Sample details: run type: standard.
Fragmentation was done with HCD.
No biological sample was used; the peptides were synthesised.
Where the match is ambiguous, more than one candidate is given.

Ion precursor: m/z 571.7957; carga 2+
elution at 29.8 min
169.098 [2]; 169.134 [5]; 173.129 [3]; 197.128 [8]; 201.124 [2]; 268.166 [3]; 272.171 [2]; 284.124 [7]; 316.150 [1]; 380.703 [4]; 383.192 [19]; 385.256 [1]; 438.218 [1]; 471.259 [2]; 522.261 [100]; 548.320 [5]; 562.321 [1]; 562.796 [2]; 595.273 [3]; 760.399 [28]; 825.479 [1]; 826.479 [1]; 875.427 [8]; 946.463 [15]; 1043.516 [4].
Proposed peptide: VPADPDYLPR
Confidence in the match: 0.99
Other possibilities: -
PTMs: none | Monoisotopic mass: 1141.5768 Da | Mass error: +0.1 ppm | Intensity explained: 95% | Bond coverage: 7 of 9
Ion assignments: 272.171: y2; 385.256: y3; 548.320: y4; 760.399: y6; 380.703: y6²⁺; 875.427: y7; 438.218: y7²⁺; 946.463: y8; 1043.516: y9; 522.261: y9²⁺; 197.128: b2; 268.166: b3; 383.192: b4; 595.273: b6; 169.134: a2; 562.796: precursor-H2O²⁺; 169.098: internal-PA; 284.124: internal-PAD